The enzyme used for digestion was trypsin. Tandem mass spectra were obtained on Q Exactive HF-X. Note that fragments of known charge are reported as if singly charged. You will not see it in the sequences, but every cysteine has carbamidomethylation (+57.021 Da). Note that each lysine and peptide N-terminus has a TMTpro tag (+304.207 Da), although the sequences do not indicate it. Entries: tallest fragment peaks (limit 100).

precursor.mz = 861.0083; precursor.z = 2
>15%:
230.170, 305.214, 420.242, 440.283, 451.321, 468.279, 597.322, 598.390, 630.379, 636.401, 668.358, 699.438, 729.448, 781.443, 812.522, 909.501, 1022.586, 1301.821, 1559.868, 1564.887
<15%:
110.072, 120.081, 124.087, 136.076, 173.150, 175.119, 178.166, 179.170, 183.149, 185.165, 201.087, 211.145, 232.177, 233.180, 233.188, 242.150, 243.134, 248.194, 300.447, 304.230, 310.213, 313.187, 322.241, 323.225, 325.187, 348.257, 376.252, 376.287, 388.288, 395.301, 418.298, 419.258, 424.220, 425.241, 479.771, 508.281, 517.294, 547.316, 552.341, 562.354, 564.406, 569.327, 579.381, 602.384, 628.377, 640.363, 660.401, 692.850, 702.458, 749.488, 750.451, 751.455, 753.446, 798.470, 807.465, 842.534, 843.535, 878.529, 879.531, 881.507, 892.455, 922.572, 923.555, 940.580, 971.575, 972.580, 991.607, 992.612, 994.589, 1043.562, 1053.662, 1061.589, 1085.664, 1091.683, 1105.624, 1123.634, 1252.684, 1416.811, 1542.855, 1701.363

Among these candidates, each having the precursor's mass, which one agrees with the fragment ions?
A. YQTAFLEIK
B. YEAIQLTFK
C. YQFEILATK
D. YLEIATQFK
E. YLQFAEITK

B, peptide YEAIQLTFK. Matched b and y ions per candidate: 3 for A, 13 for B, 2 for C, 4 for D and 2 for E.

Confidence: 0.99
Labelled peaks:
668.36	b3
451.32	y1
597.32	b2
909.50	b5
781.44	b4
699.44	y3
305.21	cleaved tag
468.28	b1
1022.59	b6
598.39	y2
812.52	y4
440.28	a1
940.58	y5
1123.63	b7
753.45	a4
923.56	y5-NH3
640.36	a3
569.33	a2
1105.62	b7-H2O
136.08	imm Y
120.08	imm F
1053.66	y6
922.57	y5-H2O
881.51	a5
994.59	a6
242.15	int. IQ
201.09	int. EA
313.19	int. AIQ
1252.68	b8-H2O